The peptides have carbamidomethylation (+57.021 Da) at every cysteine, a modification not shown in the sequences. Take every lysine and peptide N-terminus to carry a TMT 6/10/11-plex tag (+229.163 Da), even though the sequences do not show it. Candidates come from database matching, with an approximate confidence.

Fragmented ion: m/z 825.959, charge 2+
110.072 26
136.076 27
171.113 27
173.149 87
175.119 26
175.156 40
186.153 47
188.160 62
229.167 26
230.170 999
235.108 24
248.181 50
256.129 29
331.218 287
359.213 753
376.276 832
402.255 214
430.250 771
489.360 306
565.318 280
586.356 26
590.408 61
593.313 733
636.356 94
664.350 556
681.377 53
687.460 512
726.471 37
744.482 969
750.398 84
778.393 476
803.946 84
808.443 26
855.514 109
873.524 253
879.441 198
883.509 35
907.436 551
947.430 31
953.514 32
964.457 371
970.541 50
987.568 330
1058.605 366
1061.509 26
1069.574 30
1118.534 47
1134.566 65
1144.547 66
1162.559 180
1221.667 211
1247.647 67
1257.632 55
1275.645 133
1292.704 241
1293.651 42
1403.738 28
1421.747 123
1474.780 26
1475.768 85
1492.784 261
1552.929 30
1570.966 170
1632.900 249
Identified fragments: y1 +K 376.276, y2 +L 489.360, y3 +T 590.408, y4 +P 687.460, y5 +G 744.482, y6 +E 873.524, y7 +N 987.568, y8 +A 1058.605, y9 +Y 1221.667, y10 +A 1292.704, b1 +E 359.213, b2 +A 430.250, b3 +Y 593.313, b4 +A 664.350, b5 +N 778.393, b6 +E 907.436, b7 +G 964.457, b8 +P 1061.509, b9 +T 1162.559, b10 +L 1275.645, y5-H2O 726.471, y6-H2O 855.514, y7-NH3 970.541, b7-NH3 947.430, b9-H2O 1144.547, b10-H2O 1257.632, a1 331.218, a2 402.255, a3 565.318, a4 636.356, a5 750.398, a6 879.441, a9 1134.566, a10 1247.647, AY internal 235.108, GPT internal 256.129, immonium Y 136.076, intact tag 230.170
Peptide matches:
1. EAYANEGPTLK | 99%
PTMs: only the fixed ones; Molecular formula: C68[13C]8H121N15[15N]2O23; Theoretical neutral mass: 1649.9030 Da; Matched intensity: 87%; Backbone bonds with an ion: 10 of 10; Protein match: Large ribosomal subunit protein uL22 (rplV, Q99S26); Residues: 73-83; Organism: Staphylococcus aureus; Observed mass: 1649.903 Da; Stretches of unproven order: none

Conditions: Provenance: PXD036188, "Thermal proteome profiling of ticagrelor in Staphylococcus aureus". The sample was sourced from Staphylococcus aureus. Experimental condition: tmt mix: ticagrelor doses and temperatures (2D thermal proteome profiling). The digesting enzyme was trypsin. Mass spectrometer used: Q Exactive.